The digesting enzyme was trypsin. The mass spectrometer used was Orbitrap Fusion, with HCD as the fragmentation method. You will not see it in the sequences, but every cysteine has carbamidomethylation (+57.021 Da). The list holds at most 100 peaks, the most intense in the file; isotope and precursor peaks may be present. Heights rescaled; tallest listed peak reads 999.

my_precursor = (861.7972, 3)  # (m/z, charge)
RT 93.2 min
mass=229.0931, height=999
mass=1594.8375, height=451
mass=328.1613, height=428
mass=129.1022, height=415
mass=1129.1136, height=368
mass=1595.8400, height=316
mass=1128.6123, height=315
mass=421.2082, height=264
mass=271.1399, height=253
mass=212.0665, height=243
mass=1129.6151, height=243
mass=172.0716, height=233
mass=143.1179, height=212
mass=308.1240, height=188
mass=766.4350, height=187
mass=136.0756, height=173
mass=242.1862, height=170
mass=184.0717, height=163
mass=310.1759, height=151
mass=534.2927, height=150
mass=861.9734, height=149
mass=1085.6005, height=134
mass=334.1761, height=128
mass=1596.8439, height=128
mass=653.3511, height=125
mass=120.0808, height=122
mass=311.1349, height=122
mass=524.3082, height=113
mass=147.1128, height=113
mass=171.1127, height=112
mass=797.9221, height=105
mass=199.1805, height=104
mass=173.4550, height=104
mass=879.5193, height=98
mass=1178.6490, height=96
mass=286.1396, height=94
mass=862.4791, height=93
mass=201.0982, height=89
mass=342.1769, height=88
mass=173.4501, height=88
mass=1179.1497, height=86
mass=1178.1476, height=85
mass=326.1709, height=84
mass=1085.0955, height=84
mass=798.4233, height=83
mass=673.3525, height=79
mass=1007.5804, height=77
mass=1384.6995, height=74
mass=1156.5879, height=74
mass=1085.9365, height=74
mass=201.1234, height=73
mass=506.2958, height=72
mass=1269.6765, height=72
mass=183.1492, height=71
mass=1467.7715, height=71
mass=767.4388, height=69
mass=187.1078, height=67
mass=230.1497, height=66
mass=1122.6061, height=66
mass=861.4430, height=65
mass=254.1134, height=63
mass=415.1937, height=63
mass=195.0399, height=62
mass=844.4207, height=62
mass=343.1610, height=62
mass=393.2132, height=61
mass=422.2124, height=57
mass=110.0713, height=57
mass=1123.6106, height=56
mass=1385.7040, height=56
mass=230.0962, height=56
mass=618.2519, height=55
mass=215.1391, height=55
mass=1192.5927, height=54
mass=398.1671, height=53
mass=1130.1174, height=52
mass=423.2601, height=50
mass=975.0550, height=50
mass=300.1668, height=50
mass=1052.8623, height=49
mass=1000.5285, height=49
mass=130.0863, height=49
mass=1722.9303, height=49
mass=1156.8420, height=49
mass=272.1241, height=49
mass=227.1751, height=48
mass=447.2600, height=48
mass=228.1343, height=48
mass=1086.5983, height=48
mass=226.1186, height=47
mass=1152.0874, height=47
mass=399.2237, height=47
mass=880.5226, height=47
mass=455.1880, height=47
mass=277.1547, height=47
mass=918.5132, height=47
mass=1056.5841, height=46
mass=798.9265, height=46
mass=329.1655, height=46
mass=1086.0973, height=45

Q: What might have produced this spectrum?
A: NNVSGYILKPIDFDQLIETLYK [99%]

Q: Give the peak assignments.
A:
mz,ion
229.0931,b2
1594.8375,y13
328.1613,b3
129.1022,y1-H2O
1129.1136,y19²⁺+i
1595.8400,y13+i
1128.6123,y19²⁺
421.2082,int SGYI
212.0665,b2-NH3
1129.6151,y19²⁺+2i
308.1240,int SGY
766.4350,y6
136.0756,Y immonium
242.1862,int LK
310.1759,y2
1085.6005,y18²⁺+i
334.1761,int GYI
1596.8439,y13+2i
653.3511,y5
120.0808,F immonium
311.1349,b3-NH3
524.3082,y4
147.1128,y1
797.9221,y13²⁺
199.1805,int IL-CO
879.5193,y7
1178.6490,y20²⁺+i
201.0982,a2
1179.1497,y20²⁺+2i
1178.1476,y20²⁺
326.1709,int PID
1085.0955,y18²⁺
798.4233,y13²⁺+i
1007.5804,y8
1384.6995,y11
506.2958,y4-H2O
1269.6765,y10
767.4388,y6+i
187.1078,int VS
1122.6061,y9
415.1937,b4
844.4207,b8-NH3
422.2124,int SGYI+i
1123.6106,y9+i
1385.7040,y11+i
230.0962,b2+i
618.2519,b6-NH3
215.1391,int TL
398.1671,b4-NH3
1130.1174,y19²⁺+3i
423.2601,y3
975.0550,y16²⁺
300.1668,a3
130.0863,y1-NH3
1722.9303,y14
227.1751,int IL
447.2600,int GYIL
1086.5983,y18²⁺+3i
880.5226,y7+i
455.1880,b5-NH3
277.1547,int YI
918.5132,y15²⁺
1056.5841,y17²⁺
798.9265,y13²⁺+2i
329.1655,b3+i
1086.0973,y18²⁺+2i